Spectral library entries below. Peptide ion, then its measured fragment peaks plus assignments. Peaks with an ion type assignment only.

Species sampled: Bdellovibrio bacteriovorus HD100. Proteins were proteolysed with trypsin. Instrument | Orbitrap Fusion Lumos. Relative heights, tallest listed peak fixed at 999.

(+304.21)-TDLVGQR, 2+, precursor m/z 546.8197
286.150 39 y2-NH3
305.215 39 cleaved tag
343.172 118 y3-NH3
360.198 66 y3
406.262 54 b1
442.240 58 y4-NH3
459.267 60 y4
521.288 480 b2
537.814 95 p-H2O^2
538.300 31 p-NH3^2
555.325 38 y5-NH3
572.350 999 y5
606.379 27 a3
634.371 331 b3
670.351 45 y6-NH3
687.370 56 y6
705.447 75 a4
733.442 252 b4
790.462 101 b5
Match confidence: 99%

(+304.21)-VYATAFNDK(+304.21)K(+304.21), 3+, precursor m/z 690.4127
305.214 476 cleaved tag
376.287 386 a1
404.282 999 b1
442.314 296 y2^2
451.319 331 y1
499.827 78 y3^2
556.850 76 y4^2
567.346 339 b2
638.382 305 b3
716.425 147 y7^2
739.430 208 b4
751.939 134 y8^2
810.463 251 b5
833.473 332 y9^2
883.620 135 y2
1112.688 85 y4
1186.606 228 b8
1187.604 234 b8 13C
1259.751 91 y5
1330.798 108 y6
Match confidence: 99%